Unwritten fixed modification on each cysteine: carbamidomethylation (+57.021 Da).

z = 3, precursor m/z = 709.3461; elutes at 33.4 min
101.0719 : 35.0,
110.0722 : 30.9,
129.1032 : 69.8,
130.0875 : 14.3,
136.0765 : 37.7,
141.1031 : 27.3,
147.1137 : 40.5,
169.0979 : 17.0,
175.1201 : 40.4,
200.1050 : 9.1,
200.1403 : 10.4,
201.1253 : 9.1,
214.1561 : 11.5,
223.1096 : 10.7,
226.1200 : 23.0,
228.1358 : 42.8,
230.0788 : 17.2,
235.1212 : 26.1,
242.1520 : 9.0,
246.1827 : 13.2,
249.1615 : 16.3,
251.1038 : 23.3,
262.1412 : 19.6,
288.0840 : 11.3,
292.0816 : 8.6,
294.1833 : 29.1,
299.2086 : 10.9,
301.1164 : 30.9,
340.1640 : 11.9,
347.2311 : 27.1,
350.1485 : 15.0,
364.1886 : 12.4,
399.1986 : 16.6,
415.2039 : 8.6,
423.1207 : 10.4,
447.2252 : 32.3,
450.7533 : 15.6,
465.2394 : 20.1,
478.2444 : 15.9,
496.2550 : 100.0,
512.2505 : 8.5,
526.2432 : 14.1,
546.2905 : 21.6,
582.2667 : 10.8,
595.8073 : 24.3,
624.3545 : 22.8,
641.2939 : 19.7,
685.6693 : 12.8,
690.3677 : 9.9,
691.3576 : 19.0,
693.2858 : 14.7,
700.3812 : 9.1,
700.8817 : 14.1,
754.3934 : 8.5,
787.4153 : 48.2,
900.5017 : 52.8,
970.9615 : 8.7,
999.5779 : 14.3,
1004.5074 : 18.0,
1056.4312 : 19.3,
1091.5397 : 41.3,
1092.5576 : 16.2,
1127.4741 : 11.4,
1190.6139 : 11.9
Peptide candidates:
  APQNTEQGDDAVLYKPHDK 99%
Molecular formula: C91H140N26O33; Explained intensity: 53%; Cleavages seen: 13 of 18; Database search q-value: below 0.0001; From protein: YMC020W-like alpha/beta hydrolase domain-containing protein (CAALFM_C306290WA, A0A1D8PKG8); Precursor neutral mass: 2125.016 Da; Stretches of unproven order: Q3-T5, Q7-D10
What each peak is: y1 at 147.1137; y2 at 262.1412; y3 at 399.1986; y3²⁺ at 200.1050; y4 at 496.2550; y5 at 624.3545; y6 at 787.4153; y7 at 900.5017; y7²⁺ at 450.7533; y8 at 999.5779; y18³⁺ at 685.6693; b2 at 169.0979; b5 at 512.2505; b6 at 641.2939; b10 at 1056.4312; b11 at 1127.4741; y1-H2O at 129.1032; y1-NH3 at 130.0875; y4-H2O at 478.2444; y17-NH3²⁺ at 970.9615; a2 at 141.1031; internal GDD at 288.0840; internal QGD at 301.1164; internal PQN at 340.1640; internal PHD at 350.1485; imm Q at 101.0719; imm H at 110.0722; imm Y at 136.0765
Looks chimeric with: AGVVSSDEKEAGLR, 2+, precursor 709.37. Ions: y1 at 175.1201; b3 at 228.1358; y9 at 1004.5074; y10 at 1091.5397; y11 at 1190.6139

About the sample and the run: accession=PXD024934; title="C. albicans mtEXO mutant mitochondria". The sample under study is from Candida albicans. The enzyme used for digestion was trypsin. Peptides were fragmented with HCD and the spectra were recorded on LTQ Orbitrap Elite.